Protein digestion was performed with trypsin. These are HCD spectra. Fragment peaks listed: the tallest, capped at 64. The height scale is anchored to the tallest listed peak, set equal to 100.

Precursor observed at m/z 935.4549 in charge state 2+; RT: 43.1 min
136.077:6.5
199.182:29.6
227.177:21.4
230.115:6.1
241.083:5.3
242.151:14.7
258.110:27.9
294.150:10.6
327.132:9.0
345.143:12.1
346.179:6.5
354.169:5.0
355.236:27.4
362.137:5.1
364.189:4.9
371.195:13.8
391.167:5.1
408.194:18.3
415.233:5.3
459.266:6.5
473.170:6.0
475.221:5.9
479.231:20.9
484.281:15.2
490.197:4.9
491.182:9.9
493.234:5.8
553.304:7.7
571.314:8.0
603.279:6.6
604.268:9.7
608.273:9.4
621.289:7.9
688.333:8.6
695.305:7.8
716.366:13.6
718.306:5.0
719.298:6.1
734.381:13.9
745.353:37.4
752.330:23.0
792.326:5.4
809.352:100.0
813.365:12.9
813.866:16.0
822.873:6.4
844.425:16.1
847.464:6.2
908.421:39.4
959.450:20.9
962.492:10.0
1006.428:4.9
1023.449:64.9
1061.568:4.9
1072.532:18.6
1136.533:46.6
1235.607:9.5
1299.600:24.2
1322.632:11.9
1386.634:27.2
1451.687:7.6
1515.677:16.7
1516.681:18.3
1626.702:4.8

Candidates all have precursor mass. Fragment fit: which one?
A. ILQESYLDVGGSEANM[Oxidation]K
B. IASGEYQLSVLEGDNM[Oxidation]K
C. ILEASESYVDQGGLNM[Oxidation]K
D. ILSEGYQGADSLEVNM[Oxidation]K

ILQESYLDVGGSEANM[Oxidation]K (A). Matches (b and y ions) = 21 for A, 3 for B, 3 for C and 3 for D.

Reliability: confident
Peak annotations:
- 294.150: y2
- 408.194: y3
- 479.231: y4
- 608.273: y5
- 695.305: y6
- 752.330: y7
- 809.352: y8
- 908.421: y9
- 1023.449: y10
- 1136.533: y11
- 1299.600: y12
- 1386.634: y13
- 1515.677: y14
- 227.177: b2
- 355.236: b3
- 484.281: b4
- 571.314: b5
- 734.381: b6
- 847.464: b7
- 962.492: b8
- 1061.568: b9
- 391.167: y3-NH3
- 415.233: y4-CH4SO
- 688.333: y7-CH4SO
- 745.353: y8-CH4SO
- 792.326: y8-NH3
- 844.425: y9-CH4SO
- 959.450: y10-CH4SO
- 1006.428: y10-NH3
- 1072.532: y11-CH4SO
- 1235.607: y12-CH4SO
- 1322.632: y13-CH4SO
- 1626.702: y15-NH3
- 813.365: y15-H2O^2
- 553.304: b5-H2O
- 716.366: b6-H2O
- 199.182: a2
- 230.115: int QE-CO
- 242.151: int LQ
- 258.110: int QE
- 327.132: int QES-H2O
- 345.143: int QES
- 346.179: int SYL-H2O
- 364.189: int SYL
- 371.195: int LQE
- 493.234: int ESYL
- 136.077: Y immonium
- 813.866: y15-H2O^2+i
- 1516.681: y14+i